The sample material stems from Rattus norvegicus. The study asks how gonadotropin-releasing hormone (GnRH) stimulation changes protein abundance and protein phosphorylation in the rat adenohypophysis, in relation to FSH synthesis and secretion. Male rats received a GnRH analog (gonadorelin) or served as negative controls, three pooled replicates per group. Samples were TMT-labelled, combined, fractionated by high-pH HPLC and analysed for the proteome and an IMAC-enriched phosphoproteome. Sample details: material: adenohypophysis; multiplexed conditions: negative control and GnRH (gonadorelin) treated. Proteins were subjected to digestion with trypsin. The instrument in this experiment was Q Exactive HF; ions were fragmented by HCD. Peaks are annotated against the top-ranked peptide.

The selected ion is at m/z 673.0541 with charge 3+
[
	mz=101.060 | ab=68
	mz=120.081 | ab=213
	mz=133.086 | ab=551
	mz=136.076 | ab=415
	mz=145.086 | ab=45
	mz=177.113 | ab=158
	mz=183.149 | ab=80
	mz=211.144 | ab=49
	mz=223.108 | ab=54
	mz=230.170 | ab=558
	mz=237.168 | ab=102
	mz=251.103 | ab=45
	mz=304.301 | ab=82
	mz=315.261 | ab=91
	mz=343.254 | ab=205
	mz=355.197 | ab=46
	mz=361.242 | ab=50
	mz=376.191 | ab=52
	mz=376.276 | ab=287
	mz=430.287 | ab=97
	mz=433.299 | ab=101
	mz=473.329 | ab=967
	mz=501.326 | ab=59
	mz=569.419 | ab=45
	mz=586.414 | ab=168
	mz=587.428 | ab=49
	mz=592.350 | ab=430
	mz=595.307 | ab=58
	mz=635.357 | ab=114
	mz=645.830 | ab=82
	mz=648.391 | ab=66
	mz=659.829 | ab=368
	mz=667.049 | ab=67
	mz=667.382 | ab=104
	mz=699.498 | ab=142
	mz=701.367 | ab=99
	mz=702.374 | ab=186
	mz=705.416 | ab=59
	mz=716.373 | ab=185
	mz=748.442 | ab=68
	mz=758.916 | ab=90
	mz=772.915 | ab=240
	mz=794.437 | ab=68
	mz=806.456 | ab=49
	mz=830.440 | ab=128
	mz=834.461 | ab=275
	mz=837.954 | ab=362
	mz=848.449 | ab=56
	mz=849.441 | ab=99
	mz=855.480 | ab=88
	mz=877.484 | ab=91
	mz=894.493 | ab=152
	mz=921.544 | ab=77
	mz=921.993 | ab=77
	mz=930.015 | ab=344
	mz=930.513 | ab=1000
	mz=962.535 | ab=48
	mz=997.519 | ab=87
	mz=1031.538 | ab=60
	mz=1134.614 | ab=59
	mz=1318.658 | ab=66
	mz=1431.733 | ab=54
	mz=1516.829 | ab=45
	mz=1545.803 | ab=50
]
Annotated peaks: imm F at 120.08; imm Y at 136.08; LP-CO internal at 183.15; LP internal at 211.14; whole tag at 230.17; y2++ at 237.17; a1 at 315.26; b1 at 343.25; y1 at 376.28; b2 at 430.29; y2 at 473.33; b3 at 501.33; y3 at 586.41; y8++ at 592.35; b4 at 648.39; p-H2O+++ at 667.05; p-NH3+++ at 667.38; y4 at 699.50; b5 at 705.42; y11++ at 758.92; y12++ at 794.44; b6 at 834.46; y13++ at 837.95; b7 at 997.52; b10 at 1318.66; b11 at 1431.73; y11 at 1516.83
Proposed peptide: [+229.1629]-LSAFGEYVAEILPK[+229.1629], carrying a sodium ion in place of a proton (+21.982 Da) at an undetermined site
Probability: 90%
Precursor neutral mass: 2016.140 Da